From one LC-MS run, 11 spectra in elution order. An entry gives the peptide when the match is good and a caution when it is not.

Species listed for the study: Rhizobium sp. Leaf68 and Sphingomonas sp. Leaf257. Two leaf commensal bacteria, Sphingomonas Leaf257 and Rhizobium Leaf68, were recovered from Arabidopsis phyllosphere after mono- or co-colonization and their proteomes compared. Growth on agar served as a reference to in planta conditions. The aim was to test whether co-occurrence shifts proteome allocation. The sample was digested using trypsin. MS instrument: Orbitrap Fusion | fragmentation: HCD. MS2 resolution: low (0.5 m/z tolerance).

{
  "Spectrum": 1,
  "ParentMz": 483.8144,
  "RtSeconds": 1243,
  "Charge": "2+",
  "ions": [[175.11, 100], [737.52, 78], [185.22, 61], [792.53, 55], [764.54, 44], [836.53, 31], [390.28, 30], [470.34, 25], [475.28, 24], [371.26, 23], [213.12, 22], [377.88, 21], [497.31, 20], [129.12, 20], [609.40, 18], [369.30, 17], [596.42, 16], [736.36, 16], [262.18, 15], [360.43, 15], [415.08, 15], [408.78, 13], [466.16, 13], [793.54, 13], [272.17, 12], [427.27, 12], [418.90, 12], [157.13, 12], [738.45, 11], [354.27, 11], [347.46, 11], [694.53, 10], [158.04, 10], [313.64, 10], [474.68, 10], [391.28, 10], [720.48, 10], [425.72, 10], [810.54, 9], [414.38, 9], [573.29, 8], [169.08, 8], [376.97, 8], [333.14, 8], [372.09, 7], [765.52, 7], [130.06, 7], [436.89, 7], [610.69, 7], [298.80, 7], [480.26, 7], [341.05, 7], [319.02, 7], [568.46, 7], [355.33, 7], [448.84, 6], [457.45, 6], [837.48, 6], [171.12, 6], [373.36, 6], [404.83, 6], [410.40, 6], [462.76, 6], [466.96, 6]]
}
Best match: IVQRVPVR [0.95]
Precursor error: +0.8 ppm | Bonds covered: 5 of 7 | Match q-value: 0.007 | Observed mass: 965.614 Da
Labelled peaks: 175.11: y1, 185.22: a2, 792.53: b7, 764.54: a7, 836.53: y7-NH3, 470.34: y4, 371.26: y3, 213.12: b2, 377.88: y6++, 497.31: b4, 609.40: y5-NH3, 596.42: b5, 793.54: b7 M+1, 427.27: y7++, 157.13: y1-H2O, 354.27: y3-NH3, 372.09: y3 M+1, 480.26: b4-NH3, 568.46: a5, 837.48: y7-NH3 M+1

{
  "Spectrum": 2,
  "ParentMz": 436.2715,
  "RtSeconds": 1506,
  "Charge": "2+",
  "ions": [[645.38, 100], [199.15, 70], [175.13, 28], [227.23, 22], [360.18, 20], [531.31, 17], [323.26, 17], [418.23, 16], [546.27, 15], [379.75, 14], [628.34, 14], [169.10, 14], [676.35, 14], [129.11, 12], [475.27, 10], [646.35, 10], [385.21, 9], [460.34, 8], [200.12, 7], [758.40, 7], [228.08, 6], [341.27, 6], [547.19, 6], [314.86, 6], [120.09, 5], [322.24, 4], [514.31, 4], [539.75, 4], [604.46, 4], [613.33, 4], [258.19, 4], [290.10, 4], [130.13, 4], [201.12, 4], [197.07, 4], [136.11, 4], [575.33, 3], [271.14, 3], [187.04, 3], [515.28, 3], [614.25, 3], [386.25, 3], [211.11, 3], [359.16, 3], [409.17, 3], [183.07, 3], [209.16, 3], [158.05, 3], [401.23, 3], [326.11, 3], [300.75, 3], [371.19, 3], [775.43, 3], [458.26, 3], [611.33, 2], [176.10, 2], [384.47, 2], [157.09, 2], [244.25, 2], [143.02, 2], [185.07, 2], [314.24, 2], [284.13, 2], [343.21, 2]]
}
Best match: LINIKDR [0.95]
Precursor error: -0.3 ppm | Bonds covered: 6 of 6 | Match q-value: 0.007 | Observed mass: 870.528 Da
Labelled peaks: 645.38: y5, 199.15: a2, 175.13: y1, 227.23: b2, 531.31: y4, 323.26: b3-H2O, 418.23: y3, 379.75: y6++, 628.34: y5-NH3, 646.35: y5 M+1, 758.40: y6, 341.27: b3, 514.31: y4-NH3, 290.10: y2, 209.16: b2-H2O, 158.05: y1-NH3, 401.23: y3-NH3, 157.09: y1-H2O

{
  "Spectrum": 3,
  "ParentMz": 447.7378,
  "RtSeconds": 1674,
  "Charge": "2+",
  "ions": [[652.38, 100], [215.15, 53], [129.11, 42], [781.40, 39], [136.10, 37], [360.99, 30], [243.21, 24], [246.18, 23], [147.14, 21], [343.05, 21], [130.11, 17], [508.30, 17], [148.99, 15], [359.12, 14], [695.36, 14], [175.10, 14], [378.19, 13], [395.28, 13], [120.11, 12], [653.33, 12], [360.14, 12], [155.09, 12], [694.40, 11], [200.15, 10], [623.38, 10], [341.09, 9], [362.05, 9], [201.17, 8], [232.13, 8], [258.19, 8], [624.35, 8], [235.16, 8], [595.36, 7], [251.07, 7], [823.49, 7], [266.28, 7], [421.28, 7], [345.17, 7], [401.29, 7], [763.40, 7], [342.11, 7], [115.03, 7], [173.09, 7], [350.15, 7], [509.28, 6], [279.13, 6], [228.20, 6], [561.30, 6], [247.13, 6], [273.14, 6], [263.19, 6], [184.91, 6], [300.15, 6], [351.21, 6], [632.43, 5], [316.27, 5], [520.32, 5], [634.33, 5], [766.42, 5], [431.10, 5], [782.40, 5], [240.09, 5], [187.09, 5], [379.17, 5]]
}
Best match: IEGSLYGR [0.99]
Precursor error: +0.4 ppm | Bonds covered: 7 of 7 | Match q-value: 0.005 | Observed mass: 893.461 Da
Labelled peaks: 652.38: y6, 215.15: a2, 781.40: y7, 136.10: imm. Y, 243.21: b2, 508.30: y4, 175.10: y1, 378.19: y3-NH3, 395.28: y3, 653.33: y6 M+1, 232.13: y2, 595.36: y5, 763.40: y7-H2O, 509.28: y4 M+1, 300.15: b3, 634.33: y6-H2O, 782.40: y7 M+1, 379.17: y3-NH3 M+1

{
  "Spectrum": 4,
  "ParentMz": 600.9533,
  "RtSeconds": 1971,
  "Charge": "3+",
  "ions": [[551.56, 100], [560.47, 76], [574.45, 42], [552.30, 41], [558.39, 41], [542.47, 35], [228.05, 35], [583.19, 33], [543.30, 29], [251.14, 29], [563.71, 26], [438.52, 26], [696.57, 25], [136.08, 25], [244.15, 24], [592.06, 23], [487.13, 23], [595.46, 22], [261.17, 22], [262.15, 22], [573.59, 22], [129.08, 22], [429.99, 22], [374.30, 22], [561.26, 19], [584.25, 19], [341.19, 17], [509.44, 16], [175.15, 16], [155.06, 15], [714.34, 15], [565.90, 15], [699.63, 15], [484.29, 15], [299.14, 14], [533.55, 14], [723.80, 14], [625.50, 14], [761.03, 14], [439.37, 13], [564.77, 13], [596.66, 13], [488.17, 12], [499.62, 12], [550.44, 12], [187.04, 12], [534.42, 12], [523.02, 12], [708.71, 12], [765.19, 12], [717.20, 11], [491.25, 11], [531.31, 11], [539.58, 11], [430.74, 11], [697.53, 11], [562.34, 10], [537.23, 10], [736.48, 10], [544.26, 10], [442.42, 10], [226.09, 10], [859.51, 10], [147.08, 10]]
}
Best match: none found
Observed mass: 1799.838 Da

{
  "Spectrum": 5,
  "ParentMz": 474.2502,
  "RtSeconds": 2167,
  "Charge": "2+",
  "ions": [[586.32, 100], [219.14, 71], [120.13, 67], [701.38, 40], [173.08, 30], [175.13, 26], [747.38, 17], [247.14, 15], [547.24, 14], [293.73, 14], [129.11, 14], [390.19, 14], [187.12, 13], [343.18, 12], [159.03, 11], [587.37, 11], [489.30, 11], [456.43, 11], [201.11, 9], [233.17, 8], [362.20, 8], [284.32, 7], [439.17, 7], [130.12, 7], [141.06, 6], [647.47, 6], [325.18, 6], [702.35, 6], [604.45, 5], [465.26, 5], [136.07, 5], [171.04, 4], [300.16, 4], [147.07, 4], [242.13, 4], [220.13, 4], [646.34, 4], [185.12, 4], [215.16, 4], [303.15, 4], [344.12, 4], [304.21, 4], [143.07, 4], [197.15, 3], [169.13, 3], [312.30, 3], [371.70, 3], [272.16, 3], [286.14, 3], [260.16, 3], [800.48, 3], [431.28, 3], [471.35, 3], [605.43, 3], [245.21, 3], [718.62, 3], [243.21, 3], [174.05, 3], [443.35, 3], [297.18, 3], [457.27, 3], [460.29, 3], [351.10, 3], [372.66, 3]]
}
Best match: FVDPVSQR [0.98]
Precursor error: -1.5 ppm | Bonds covered: 7 of 7 | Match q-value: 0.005 | Observed mass: 946.486 Da
Labelled peaks: 586.32: y5, 219.14: a2, 701.38: y6, 175.13: y1, 247.14: b2, 293.73: y5++, 390.19: y3, 587.37: y5 M+1, 489.30: y4, 362.20: b3, 702.35: y6 M+1, 303.15: y2, 286.14: y2-NH3, 800.48: y7, 431.28: a4, 471.35: y4-H2O

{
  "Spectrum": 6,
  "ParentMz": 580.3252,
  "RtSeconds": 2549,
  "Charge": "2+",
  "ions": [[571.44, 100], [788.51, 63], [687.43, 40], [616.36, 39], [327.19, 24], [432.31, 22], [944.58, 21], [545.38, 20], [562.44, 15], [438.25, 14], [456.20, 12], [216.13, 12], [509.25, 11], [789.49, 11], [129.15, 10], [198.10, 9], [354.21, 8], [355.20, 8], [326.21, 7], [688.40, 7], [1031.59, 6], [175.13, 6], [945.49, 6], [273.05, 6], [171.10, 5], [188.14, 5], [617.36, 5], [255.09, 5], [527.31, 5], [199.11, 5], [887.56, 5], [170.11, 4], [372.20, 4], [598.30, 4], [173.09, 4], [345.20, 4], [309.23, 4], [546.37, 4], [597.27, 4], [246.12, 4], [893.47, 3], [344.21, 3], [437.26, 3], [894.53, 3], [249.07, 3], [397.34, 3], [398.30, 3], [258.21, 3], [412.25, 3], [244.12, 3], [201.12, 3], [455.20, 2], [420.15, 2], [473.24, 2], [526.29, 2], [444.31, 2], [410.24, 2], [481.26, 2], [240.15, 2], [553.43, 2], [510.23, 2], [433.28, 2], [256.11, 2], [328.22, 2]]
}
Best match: SKGAEAAERLK [0.98]
Precursor error: +0.1 ppm | Bonds covered: 6 of 10 | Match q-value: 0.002 | Observed mass: 1158.636 Da
Labelled peaks: 571.44: precursor-H2O++, 687.43: y6, 616.36: y5, 327.19: b4-NH3, 944.58: y9, 545.38: y4, 456.20: b5-NH3, 216.13: b2, 129.15: y1-H2O, 198.10: b2-H2O, 326.21: b4-H2O, 688.40: y6 M+1, 945.49: y9 M+1, 188.14: a2, 617.36: y5 M+1, 255.09: b3-H2O, 887.56: y8, 546.37: y4 M+1, 597.27: b7-H2O, 344.21: b4, 455.20: b5-H2O, 473.24: b5, 526.29: b6-H2O, 444.31: y8++

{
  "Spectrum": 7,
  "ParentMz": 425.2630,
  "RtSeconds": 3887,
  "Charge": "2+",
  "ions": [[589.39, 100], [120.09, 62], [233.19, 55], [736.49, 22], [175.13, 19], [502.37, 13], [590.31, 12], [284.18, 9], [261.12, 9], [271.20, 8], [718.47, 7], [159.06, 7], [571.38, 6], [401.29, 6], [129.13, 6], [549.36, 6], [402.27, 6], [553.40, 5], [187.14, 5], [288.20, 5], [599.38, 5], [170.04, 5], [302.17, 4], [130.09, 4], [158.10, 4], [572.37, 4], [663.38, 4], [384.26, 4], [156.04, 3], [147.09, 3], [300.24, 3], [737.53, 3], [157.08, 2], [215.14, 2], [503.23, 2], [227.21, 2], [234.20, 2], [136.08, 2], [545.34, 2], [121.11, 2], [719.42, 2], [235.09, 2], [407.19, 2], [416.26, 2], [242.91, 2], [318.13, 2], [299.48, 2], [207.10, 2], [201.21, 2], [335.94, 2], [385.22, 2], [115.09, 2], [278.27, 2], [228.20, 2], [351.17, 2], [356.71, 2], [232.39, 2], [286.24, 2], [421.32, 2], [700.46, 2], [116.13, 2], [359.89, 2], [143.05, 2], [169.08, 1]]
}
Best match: LFSTILR [0.98]
Precursor error: -0.6 ppm | Bonds covered: 6 of 6 | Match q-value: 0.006 | Observed mass: 848.511 Da
Labelled peaks: 589.39: y5, 120.09: imm. F, 233.19: a2, 736.49: y6, 175.13: y1, 502.37: y4, 590.31: y5 M+1, 261.12: b2, 271.20: y2-NH3, 718.47: y6-H2O, 571.38: y5-H2O, 401.29: y3, 288.20: y2, 158.10: y1-NH3, 384.26: y3-NH3, 737.53: y6 M+1, 503.23: y4 M+1

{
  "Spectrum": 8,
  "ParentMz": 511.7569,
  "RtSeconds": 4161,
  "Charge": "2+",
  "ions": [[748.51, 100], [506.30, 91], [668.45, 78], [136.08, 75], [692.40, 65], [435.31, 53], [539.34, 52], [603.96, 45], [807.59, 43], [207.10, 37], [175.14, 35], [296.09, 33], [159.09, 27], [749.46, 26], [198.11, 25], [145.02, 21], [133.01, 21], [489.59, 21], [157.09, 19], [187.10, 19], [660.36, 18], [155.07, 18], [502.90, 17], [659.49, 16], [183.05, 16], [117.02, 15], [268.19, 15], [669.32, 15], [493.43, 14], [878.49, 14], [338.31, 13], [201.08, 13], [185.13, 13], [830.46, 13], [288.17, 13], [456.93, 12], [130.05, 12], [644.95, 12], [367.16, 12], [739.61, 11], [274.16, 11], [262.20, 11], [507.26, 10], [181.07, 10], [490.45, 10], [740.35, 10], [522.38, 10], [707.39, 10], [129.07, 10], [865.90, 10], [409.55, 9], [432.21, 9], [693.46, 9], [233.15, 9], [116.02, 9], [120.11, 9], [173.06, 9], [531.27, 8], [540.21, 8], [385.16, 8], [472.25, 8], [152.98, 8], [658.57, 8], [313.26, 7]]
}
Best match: GSADWAFIR [0.99]
Precursor error: +1.1 ppm | Bonds covered: 7 of 8 | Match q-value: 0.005 | Observed mass: 1021.499 Da
Labelled peaks: 506.30: y4, 692.40: y5, 435.31: y3, 807.59: y6, 175.14: y1, 159.09: imm. W, 198.11: b3-H2O, 145.02: b2, 157.09: y1-H2O, 502.90: precursor-H2O++, 117.02: a2, 878.49: y7, 830.46: b8-H2O, 288.17: y2, 507.26: y4 M+1, 693.46: y5 M+1, 120.11: imm. F, 313.26: b4-H2O

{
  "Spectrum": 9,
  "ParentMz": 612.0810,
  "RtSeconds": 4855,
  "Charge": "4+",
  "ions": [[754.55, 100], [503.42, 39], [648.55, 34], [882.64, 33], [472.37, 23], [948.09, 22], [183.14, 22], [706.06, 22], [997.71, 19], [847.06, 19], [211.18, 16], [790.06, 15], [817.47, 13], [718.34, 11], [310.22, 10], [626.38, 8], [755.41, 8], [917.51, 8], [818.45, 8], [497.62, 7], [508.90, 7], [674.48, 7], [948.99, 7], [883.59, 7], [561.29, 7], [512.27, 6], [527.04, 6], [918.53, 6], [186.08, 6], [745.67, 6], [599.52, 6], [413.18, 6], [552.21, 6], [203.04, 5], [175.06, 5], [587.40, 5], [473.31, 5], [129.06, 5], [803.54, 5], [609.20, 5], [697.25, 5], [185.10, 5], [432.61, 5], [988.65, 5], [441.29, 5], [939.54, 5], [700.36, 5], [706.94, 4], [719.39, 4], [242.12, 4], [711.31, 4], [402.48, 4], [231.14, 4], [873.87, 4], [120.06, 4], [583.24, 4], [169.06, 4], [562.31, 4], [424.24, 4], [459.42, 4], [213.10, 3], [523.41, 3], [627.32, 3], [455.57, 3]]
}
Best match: AGLPIVMANAPDAVREQISVHTR [0.99]
Precursor error: -0.4 ppm | Bonds covered: 14 of 22 | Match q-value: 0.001 | Observed mass: 2444.295 Da
Labelled peaks: 754.55: y13++, 503.42: y13+++, 648.55: y11++, 882.64: y16++, 948.09: y17++, 706.06: y12++, 997.71: y18++, 847.06: y15++, 790.06: y14++, 512.27: y4, 413.18: y3, 175.06: y1, 129.06: b2, 803.54: b16++, 242.12: b3

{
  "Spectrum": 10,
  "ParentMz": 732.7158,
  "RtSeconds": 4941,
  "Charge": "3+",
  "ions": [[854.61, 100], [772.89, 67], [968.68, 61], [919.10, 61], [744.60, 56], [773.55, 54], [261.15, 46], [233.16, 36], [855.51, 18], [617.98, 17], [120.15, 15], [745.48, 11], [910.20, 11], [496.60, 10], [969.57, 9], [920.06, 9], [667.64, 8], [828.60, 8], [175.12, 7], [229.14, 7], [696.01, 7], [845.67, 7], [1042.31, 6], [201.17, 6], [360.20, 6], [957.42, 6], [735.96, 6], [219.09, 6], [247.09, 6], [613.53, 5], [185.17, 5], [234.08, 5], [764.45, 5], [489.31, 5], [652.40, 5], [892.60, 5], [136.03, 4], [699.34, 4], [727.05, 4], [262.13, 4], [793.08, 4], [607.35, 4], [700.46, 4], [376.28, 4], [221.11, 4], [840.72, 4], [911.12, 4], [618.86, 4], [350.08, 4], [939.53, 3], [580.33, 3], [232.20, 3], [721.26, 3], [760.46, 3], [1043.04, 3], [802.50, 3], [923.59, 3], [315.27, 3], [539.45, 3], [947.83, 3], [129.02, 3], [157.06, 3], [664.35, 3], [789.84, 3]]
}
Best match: LFVEYGPGVGTFC(cam)RPVLER [0.99]
Precursor error: +2.7 ppm | Bonds covered: 8 of 18 | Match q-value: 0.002 | Source protein: Methyltransferase domain-containing protein (N4G62_10210, A0ABU5LR72) | Observed mass: 2195.126 Da
Labelled peaks: 854.61: y15++, 772.89: y14++, 968.68: y17++, 919.10: y16++, 744.60: y13++, 261.15: b2, 233.16: a2, 617.98: y10++, 120.15: imm. F, 910.20: y16-H2O++, 496.60: y13+++, 175.12: y1, 696.01: y12++, 360.20: b3, 489.31: b4, 652.40: b5, 136.03: imm. Y, 157.06: y1-H2O

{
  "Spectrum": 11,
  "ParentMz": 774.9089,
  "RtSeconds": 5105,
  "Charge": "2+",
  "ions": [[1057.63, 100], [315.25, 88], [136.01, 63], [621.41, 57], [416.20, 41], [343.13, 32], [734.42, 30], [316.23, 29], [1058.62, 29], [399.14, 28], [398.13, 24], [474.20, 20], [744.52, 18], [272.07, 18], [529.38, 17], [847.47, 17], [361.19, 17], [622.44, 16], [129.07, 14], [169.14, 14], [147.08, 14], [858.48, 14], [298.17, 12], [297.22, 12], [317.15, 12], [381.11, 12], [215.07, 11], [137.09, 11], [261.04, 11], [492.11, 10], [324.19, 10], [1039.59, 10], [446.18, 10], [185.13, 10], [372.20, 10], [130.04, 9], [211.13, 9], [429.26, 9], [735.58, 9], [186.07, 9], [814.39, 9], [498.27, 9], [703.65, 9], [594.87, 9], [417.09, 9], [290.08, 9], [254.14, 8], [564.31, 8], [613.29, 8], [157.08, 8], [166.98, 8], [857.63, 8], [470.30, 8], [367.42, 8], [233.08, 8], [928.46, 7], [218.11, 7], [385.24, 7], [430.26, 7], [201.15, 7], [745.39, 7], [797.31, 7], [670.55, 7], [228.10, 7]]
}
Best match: AGMTMPLLIGGATTSK [0.95]
Precursor error: -1.2 ppm | Bonds covered: 8 of 15 | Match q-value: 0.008 | Observed mass: 1547.803 Da
Labelled peaks: 1057.63: y11, 621.41: y7, 343.13: b4-H2O, 734.42: y8, 1058.62: y11 M+1, 474.20: b5-H2O, 529.38: y11++, 847.47: y9, 361.19: b4, 622.44: y7 M+1, 129.07: b2, 147.08: y1, 492.11: b5, 1039.59: y11-H2O, 735.58: y8 M+1, 594.87: y12++, 564.31: y6, 928.46: b9, 797.31: b8-H2O